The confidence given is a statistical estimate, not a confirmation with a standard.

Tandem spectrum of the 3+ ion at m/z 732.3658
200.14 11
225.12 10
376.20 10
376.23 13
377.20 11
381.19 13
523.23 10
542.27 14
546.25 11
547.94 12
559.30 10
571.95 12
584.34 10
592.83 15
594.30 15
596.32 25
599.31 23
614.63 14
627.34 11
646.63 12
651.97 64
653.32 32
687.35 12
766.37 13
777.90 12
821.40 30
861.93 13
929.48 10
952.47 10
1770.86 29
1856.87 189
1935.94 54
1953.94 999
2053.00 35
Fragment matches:
376.20,y4
777.90,y15++
821.40,y16++
1856.87,y19
1935.94,y20-H2O
1953.94,y20
2053.00,y21
Peptide: AAVPSGASTGAHEAVELRDGGSR
Confidence: 0.90
Modified residues: none | Precursor error: +1.3 ppm | Matched intensity: 75% | From protein: Enolase (eno, Q57D07) | Species: Brucella abortus | Observed mass: 2194.076 Da | Residues whose order the peaks leave open: S5-A7, T9-D19, G20-R23

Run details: Sample organism: Brucella abortus. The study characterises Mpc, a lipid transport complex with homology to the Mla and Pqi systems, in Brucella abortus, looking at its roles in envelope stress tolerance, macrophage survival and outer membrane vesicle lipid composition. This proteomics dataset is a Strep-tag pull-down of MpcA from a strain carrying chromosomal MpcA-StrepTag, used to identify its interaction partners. Sample details: material: cell lysate; extract: Strep-tag affinity pull-down of MpcA (MagStrep XT beads). Digestion of the proteins employed trypsin. What were the spectra measured on? timsTOF Pro.